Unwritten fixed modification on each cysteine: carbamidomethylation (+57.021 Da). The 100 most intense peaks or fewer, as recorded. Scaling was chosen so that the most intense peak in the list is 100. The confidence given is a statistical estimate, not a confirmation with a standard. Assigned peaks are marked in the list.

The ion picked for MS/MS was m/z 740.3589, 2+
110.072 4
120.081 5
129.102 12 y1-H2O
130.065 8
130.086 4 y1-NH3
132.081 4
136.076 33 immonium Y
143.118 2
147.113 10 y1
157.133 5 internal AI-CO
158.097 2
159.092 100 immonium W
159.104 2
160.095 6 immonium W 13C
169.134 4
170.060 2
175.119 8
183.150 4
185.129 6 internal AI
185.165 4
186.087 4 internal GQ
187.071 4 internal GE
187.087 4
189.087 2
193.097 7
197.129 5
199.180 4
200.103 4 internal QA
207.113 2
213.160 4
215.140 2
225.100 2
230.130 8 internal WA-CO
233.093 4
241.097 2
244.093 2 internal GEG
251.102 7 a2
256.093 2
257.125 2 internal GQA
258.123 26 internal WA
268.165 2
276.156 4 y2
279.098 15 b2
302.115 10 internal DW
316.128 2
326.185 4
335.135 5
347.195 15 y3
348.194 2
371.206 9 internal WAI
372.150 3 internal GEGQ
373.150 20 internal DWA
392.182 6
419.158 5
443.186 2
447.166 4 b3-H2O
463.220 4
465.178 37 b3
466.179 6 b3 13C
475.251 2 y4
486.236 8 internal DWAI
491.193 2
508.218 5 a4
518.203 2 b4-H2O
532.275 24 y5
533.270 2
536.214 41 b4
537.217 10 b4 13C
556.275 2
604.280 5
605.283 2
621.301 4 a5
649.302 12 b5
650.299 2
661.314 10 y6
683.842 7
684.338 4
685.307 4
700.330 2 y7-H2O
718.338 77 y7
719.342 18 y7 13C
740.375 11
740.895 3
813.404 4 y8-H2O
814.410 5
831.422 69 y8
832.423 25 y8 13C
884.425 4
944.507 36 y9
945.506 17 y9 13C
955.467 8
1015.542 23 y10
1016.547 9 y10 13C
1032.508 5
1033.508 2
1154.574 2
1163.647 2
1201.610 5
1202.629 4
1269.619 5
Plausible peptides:
1. YDWAILGEGQAEK	very strong
Mods: none; Chemical formula: C67H98N16O22; Theoretical neutral mass: 1478.7042 Da; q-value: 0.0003; Order taken from the database: Y1-D2

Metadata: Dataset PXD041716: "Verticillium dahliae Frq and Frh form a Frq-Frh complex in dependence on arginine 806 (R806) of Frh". Species: Verticillium dahliae JR2. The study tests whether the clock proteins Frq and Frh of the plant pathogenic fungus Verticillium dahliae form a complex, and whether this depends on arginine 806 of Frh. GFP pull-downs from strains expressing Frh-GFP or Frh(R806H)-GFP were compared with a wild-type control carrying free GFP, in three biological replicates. The sample: strain: JR2; material: mycelium; medium: simulated xylem medium (liquid); time: 2 days. Enzyme: trypsin. Instrument: Q Exactive HF, HCD.